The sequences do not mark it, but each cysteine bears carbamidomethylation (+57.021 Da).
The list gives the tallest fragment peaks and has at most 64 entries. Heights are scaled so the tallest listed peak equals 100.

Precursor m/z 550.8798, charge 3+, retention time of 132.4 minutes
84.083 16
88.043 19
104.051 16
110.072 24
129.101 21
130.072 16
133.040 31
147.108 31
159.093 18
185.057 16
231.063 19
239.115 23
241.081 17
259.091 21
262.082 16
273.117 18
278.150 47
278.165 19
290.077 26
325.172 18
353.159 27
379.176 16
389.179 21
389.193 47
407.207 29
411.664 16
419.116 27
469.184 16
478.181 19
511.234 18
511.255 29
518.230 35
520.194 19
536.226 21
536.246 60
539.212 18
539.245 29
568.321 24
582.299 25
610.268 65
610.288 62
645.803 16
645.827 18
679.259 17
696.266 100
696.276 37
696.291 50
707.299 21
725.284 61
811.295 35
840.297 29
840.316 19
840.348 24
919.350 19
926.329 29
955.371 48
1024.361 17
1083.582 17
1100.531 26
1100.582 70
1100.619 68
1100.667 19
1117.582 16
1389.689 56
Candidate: GGTHWADDDCEEMK, probability 99%
Modifications: only the fixed ones | Mass error: +5.4 ppm | Share of listed intensity explained: 55% | Backbone bonds with an ion: 10 of 13 | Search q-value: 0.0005 | Source protein: Autotaxin (enpp2.S, Q7ZXN7) | Position in protein: 140-153 | Species: Xenopus laevis | Measured neutral mass: 1649.618 Da | Order taken from the database: G1-H4
Identified fragments: 147.108 (y1); 278.150 (y2); 407.207 (y3); 536.246 (y4); 696.266 (y5); 811.295 (y6); 926.329 (y7); 353.159 (b4); 539.245 (b5); 610.268 (b6); 725.284 (b7); 840.316 (b8); 955.371 (b9); 478.181 (b9²⁺); 129.101 (y1-H2O); 389.179 (y3-H2O); 518.230 (y4-H2O); 679.259 (y5-NH3); 1024.361 (y8-NH3); 707.299 (b7-H2O); 411.664 (b8-H2O²⁺); 469.184 (b9-H2O²⁺); 511.234 (a5); 231.063 (int. DD); 239.115 (int. TH); 241.081 (int. EE-H2O); 259.091 (int. EE); 262.082 (int. CE-CO); 290.077 (int. CE); 419.116 (int. CEE); 84.083 (imm. K-NH3); 104.051 (imm. M); 110.072 (imm. H); 133.040 (imm. C(cam)); 159.093 (imm. W)

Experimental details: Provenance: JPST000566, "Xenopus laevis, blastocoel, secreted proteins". The biological source of the sample is Xenopus laevis. Protease for the digest: trypsin.